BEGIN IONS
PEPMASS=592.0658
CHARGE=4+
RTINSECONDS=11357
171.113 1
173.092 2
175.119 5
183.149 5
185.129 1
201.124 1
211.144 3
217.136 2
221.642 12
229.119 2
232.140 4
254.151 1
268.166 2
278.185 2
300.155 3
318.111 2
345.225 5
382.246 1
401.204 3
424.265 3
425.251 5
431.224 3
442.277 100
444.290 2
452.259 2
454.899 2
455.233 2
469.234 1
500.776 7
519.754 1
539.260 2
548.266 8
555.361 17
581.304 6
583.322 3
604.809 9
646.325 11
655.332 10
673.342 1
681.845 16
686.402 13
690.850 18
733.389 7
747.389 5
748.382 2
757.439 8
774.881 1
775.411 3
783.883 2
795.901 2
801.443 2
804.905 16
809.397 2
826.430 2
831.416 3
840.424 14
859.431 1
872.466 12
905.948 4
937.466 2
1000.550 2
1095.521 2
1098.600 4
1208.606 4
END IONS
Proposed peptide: KSVHEPMQTGITAIDAMIPIGR (secure)
Mods: none
Chemical formula: C102H173N29O31S2
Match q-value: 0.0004
Labelled peaks:
171.113: int GI
173.092: int TA
175.119: y1
183.149: int IP-CO
185.129: int AI
201.124: int ID-CO
211.144: int IP
221.642: y4++
229.119: int ID
232.140: y2
268.166: int PIG
278.185: y5++
300.155: int AID
318.111: int DAM
345.225: y3
401.204: int TAID
424.265: y4-H2O
425.251: y4-NH3
442.277: y4
452.259: b4
469.234: b8++
519.754: b9++
539.260: b10-H2O++
548.266: b10++
555.361: y5
581.304: b5
604.809: b11++
646.325: b12-H2O++
655.332: b12++
681.845: b13-H2O++
686.402: y6
690.850: b13++
747.389: b14++
757.439: y7
795.901: b15-H2O++
804.905: b15++
809.397: b7
831.416: b16-H2O++
840.424: b16++
872.466: y8
905.948: b17++
1095.521: b10
1208.606: b11

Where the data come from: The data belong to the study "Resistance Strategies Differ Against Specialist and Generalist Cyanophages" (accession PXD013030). The peptides result from digestion with trypsin. For these measurements the instrument was Q Exactive and fragmentation was done by HCD.